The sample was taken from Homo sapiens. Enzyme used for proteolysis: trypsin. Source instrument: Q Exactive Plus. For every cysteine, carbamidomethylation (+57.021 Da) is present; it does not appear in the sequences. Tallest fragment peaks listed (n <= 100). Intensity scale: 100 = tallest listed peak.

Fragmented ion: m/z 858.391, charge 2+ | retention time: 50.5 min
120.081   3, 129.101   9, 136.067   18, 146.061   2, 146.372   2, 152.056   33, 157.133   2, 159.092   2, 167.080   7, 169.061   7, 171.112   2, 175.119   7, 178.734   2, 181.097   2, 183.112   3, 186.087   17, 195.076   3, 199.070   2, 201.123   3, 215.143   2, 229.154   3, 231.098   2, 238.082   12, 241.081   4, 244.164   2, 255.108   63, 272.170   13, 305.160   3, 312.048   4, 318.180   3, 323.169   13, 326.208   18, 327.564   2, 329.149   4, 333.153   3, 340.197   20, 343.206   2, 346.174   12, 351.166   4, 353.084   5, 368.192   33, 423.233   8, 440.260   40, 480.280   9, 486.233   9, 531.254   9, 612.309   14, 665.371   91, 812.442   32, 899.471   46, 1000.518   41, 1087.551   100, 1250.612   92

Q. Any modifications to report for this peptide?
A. Reportable modification: yes; phosphorylation on S3.

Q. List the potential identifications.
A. GQS(ph)IYSTSFPQPAPR
Probability correct: 99%

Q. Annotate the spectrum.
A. Imm-F at 120.081 | b2-NH3+ at 169.061 | y1+ at 175.119 | b2+ at 186.087 | b3-H3PO4+ at 255.108 | y2+ at 272.170 | int. PQP at 323.169 | y3+ at 343.206 | b3+ at 353.084 | b4-H3PO4+ at 368.192 | y4-NH3+ at 423.233 | y4+ at 440.260 | b5-H3PO4+ at 531.254 | y6+ at 665.371 | y7+ at 812.442 | y8+ at 899.471 | y9+ at 1000.518 | y10+ at 1087.551 | y11+ at 1250.612

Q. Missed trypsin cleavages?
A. There are none.